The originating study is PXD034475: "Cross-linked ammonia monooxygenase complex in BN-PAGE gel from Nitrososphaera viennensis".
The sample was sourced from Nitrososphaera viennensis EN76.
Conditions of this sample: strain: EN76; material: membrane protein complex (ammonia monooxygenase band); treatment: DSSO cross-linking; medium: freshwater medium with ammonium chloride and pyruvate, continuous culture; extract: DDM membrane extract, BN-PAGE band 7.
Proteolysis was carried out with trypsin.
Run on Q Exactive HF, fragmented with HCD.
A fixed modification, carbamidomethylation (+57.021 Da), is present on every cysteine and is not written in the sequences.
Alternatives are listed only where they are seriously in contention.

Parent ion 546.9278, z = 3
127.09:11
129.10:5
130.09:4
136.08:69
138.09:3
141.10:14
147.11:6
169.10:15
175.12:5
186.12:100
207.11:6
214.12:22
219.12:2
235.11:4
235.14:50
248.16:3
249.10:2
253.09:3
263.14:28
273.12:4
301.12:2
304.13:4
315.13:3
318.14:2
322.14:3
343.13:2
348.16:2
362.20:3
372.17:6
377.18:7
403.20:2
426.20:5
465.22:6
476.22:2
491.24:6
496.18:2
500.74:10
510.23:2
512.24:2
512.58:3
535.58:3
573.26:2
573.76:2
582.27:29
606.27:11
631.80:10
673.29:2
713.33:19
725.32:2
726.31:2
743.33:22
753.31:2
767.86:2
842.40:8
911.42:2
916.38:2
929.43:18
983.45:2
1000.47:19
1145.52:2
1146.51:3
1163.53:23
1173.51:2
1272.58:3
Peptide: NVYVYASVHDENTK (firm)
Formula: C72H107N19O25; Calculated mass: 1637.7686 Da; Error: -4.3 ppm; Matched intensity: 84%; Backbone bonds with an ion: 12 of 13; Order not shown by the fragments: N1-V2
Peak identities:
147.11	y1
248.16	y2
362.20	y3
491.24	y4
606.27	y5
743.33	y6
372.17	y6^2+
842.40	y7
929.43	y8
465.22	y8^2+
1000.47	y9
500.74	y9^2+
1163.53	y10
582.27	y10^2+
631.80	y11^2+
713.33	y12^2+
214.12	b2
377.18	b3
129.10	y1-H2O
130.09	y1-NH3
725.32	y6-H2O
911.42	y8-H2O
1145.52	y10-H2O
573.26	y10-H2O^2+
186.12	a2
207.11	internal-YA-CO
235.11	internal-YA
235.14	internal-VY-CO
253.09	internal-HD
263.14	internal-VY
304.13	internal-YAS-H2O
322.14	internal-YAS
426.20	internal-YVY
496.18	internal-HDEN
136.08	Imm-Y
573.76	y10-H2O^2+ M+1